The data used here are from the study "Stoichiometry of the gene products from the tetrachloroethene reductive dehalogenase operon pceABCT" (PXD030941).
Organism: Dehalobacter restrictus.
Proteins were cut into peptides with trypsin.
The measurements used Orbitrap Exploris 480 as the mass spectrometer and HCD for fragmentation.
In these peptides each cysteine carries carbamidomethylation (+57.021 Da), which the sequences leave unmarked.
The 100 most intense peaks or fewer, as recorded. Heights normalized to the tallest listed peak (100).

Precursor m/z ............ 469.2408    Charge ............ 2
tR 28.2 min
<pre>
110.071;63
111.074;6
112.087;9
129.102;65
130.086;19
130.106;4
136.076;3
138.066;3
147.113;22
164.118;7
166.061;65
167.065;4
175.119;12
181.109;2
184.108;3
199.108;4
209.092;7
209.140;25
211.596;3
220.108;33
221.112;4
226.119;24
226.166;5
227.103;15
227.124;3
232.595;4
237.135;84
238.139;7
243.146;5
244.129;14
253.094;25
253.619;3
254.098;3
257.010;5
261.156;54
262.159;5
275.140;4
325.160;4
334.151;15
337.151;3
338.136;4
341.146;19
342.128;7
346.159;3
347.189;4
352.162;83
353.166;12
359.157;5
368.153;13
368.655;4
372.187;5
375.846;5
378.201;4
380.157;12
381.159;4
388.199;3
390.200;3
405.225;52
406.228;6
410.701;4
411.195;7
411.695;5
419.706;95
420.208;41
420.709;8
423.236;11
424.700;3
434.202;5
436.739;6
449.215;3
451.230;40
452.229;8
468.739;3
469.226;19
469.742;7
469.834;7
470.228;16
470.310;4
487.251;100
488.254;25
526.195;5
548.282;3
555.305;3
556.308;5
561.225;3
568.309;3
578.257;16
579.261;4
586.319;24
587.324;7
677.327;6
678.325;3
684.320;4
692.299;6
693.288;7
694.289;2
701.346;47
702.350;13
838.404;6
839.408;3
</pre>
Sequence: VHDVPENK
Est. probability: 99%
Alternative assignments: none in contention
Modified residues: none
Calculated monoisotopic mass: 936.4665 Da
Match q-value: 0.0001
Organism: Dehalobacter restrictus
Neutral mass: 936.467 Da
Residues the ladder does not order: none
Ions assigned: 487.251 (y4); 419.706 (y7++); 237.135 (b2); 352.162 (b3); 129.102 (y1-H2O); 110.071 (H immonium); 261.156 (y2); 701.346 (y6); 420.208 (y7++ isotope); 451.230 (b4); 488.254 (y4 isotope); 253.094 (internal HD); 209.140 (a2); 586.319 (y5); 226.119 (b4++); 147.113 (y1); 130.086 (y1-NH3); 341.146 (internal PEN); 334.151 (b3-H2O); 227.103 (internal PE); 244.129 (y4++); 702.350 (y6 isotope); 353.166 (b3 isotope); 423.236 (a4); 420.709 (y7++ 2nd isotope); 411.195 (y7-NH3++); 587.324 (y5 isotope); 238.139 (b2 isotope); 209.092 (internal PE-H2O); 677.327 (b6); 838.404 (y7); 111.074 (H immonium isotope); 243.146 (y2-H2O); 411.695 (y7-NH3++ isotope); 372.187 (y3-H2O); 262.159 (y2 isotope); 199.108 (internal PE-CO); 684.320 (y6-NH3); 130.106 (y1-H2O isotope); 410.701 (y7-H2O++); 254.098 (internal HD isotope); 390.200 (y3); 449.215 (internal HDVP); 548.282 (b5); 678.325 (b6 isotope); 568.309 (y5-H2O); 839.408 (y7 isotope)